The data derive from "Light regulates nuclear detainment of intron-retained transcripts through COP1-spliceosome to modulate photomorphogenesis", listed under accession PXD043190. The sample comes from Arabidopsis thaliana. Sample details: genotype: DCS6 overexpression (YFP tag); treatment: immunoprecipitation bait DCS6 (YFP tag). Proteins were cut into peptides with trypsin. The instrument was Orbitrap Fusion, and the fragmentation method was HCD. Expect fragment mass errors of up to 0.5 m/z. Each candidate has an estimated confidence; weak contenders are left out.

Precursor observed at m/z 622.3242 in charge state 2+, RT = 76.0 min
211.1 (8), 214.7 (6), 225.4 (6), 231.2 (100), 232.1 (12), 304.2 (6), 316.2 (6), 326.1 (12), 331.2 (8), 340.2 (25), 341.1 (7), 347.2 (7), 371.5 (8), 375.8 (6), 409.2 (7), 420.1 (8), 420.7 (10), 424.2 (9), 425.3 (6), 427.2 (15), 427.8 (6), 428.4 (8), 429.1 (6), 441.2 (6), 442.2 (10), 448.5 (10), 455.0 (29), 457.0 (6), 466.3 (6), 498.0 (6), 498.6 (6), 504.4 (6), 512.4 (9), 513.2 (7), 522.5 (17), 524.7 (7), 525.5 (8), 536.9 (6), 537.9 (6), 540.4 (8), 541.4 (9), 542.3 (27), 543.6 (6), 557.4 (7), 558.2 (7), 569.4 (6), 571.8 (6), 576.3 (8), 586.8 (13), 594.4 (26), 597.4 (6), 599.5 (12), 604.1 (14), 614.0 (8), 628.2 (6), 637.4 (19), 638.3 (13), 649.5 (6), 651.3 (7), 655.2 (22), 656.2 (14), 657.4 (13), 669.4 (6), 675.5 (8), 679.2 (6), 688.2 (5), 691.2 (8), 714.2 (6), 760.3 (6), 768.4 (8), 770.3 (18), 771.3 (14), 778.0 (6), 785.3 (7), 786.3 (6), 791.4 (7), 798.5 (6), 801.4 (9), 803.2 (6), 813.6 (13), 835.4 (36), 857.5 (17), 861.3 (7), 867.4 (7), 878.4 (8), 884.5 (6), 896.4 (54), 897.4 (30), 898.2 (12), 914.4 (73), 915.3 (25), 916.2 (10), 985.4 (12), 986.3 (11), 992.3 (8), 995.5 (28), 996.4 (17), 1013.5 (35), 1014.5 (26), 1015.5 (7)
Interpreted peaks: 231.2 is y2, 326.1 is b3, 427.2 is a4, 455.0 is b4, 542.3 is b5, 637.4 is b6-H2O, 655.2 is b6, 770.3 is b7, 857.5 is b8, 896.4 is b9-H2O, 897.4 is b9-H2O isotope, 914.4 is b9, 915.3 is b9 isotope, 995.5 is b10-H2O, 996.4 is b10-H2O isotope, 1013.5 is b10, 1014.5 is b10 isotope
Candidate: DPLESIDSGVLV [firm]
PTMs: none | Precursor error: -0.4 ppm | Matched intensity: 43% | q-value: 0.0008 | Measured neutral mass: 1242.634 Da | Cleavage: one end was not made by the enzyme | Residues the ladder does not order: D1-L3, L11-V12